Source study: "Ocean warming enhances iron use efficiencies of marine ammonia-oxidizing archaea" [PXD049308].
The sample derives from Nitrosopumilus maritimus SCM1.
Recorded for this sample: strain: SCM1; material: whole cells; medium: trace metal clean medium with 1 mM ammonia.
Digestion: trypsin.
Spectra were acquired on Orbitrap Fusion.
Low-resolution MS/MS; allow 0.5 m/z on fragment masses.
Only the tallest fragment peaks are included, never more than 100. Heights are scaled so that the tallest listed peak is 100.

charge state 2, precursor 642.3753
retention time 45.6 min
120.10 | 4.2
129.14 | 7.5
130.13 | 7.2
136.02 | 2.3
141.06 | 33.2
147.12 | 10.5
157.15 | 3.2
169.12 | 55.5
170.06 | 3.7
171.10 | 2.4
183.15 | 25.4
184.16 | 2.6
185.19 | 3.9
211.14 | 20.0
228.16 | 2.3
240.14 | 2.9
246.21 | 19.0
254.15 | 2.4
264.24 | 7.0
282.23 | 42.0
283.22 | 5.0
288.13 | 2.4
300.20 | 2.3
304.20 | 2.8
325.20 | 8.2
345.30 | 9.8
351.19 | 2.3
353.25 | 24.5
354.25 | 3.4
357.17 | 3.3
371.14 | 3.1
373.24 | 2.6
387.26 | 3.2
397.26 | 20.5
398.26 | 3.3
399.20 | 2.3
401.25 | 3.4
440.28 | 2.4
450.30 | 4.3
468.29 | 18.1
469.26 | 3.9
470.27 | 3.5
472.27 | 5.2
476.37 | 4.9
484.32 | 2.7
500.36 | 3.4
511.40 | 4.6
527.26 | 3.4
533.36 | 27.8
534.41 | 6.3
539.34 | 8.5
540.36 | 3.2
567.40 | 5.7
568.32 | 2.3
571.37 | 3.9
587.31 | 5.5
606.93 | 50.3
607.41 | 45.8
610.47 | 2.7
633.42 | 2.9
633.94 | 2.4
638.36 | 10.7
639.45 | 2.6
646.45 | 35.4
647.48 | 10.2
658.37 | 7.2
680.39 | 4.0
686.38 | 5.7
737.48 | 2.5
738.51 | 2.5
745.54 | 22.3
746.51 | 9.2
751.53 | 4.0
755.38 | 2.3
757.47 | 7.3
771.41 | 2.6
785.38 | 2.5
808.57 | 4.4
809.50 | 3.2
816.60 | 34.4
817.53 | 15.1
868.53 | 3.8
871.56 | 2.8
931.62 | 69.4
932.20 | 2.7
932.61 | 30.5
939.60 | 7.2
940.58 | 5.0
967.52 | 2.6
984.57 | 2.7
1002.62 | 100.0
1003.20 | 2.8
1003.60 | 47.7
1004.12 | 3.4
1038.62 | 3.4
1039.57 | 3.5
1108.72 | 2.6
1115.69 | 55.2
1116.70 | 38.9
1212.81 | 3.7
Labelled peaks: y1 (147.12) | y2 (246.21) | y3 (345.30) | y4 (476.37) | y5 (533.36) | y6 (646.45) | y7 (745.54) | y8 (816.60) | y9 (931.62) | y10 (1002.62) | y11 (1115.69) | y12 (1212.81) | y12 2+ (606.93) | b2 (169.12) | b3 (282.23) | b4 (353.25) | b5 (468.29) | b6 (539.34) | b7 (638.36) | b8 (751.53) | b9 (808.57) | b10 (939.60) | b11 (1038.62) | y1-H2O (129.14) | y2-H2O (228.16) | y10-H2O (984.57) | b3-H2O (264.24) | b5-H2O (450.30) | a2 (141.06) | a3 (254.15) | a4 (325.20) | a5 (440.28) | b4 13C (354.25) | b5 13C (469.26) | y5 13C (534.41) | b6 13C (540.36) | b7 13C (639.45) | y6 13C (647.48) | y7 13C (746.51) | y8 13C (817.53) | b10 13C (940.58) | y11 13C (1116.70)
Candidate peptides:
1. APLADAVLGMVVK: 0.99
Modifications: none; Elemental formula: C58H102N14O16S; Calculated monoisotopic mass: 1282.7319 Da; Mass error: +3.2 ppm; Cleavages seen: 12 of 12; Organism: Nitrosopumilus maritimus; Measured neutral mass: 1282.736 Da